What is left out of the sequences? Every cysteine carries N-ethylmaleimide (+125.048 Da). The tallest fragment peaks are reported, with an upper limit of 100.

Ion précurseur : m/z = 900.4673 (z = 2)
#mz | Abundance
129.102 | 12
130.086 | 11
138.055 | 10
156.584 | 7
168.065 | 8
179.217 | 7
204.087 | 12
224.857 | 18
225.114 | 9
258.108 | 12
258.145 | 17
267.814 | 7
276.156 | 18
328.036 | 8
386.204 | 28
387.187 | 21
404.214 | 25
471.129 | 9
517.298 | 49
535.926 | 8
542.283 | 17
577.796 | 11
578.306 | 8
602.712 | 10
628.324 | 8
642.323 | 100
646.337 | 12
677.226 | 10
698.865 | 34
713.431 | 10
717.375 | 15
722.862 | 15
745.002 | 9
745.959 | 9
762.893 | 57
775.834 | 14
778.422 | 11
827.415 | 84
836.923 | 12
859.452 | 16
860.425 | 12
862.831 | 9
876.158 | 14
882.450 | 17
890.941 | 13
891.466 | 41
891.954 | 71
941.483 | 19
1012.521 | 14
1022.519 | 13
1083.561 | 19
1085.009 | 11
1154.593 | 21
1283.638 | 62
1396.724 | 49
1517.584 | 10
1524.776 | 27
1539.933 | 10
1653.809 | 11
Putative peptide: LLEREHYAAAEIQEK (almost certain)
Modifications: none
Elemental formula: C79H126N22O26
Theoretical neutral mass: 1798.9214 Da
Precursor mass error: -0.7 ppm
Explained intensity: 77%
Protein: Spectrin alpha chain (alpha-Spec, P13395)
Taxon: Drosophila melanogaster
Measured neutral mass: 1798.920 Da
Order taken from the database: L1-E3, R4-H6
Peak identities: {"129.10": "y1-H2O", "130.09": "y1-NH3", "258.11": "QE internal", "258.15": "y2-H2O", "276.16": "y2", "386.20": "y3-H2O", "387.19": "y3-NH3", "404.21": "y3", "517.30": "y4", "542.28": "b9(2+)", "577.80": "b10(2+)", "628.32": "y5-H2O", "642.32": "b11(2+)", "646.34": "y5", "698.87": "b12(2+)", "717.38": "y6", "722.86": "y12(2+)", "762.89": "b13(2+)", "778.42": "b6", "827.42": "b14(2+)", "859.45": "y8", "891.47": "precursor-H2O(2+)", "891.95": "precursor-NH3(2+)", "941.48": "b7", "1012.52": "b8", "1022.52": "y9", "1083.56": "b9", "1154.59": "b10", "1283.64": "b11", "1396.72": "b12", "1524.78": "b13", "1653.81": "b14"}

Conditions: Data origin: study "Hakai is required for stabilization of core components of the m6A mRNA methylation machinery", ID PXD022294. Sample species: Drosophila melanogaster. Sample details: strain: S2R+; material: cells; genotype: control knockdown (lacZ dsRNA). Enzyme used for proteolysis: trypsin. MS/MS on Q Exactive Plus, fragmentation by HCD.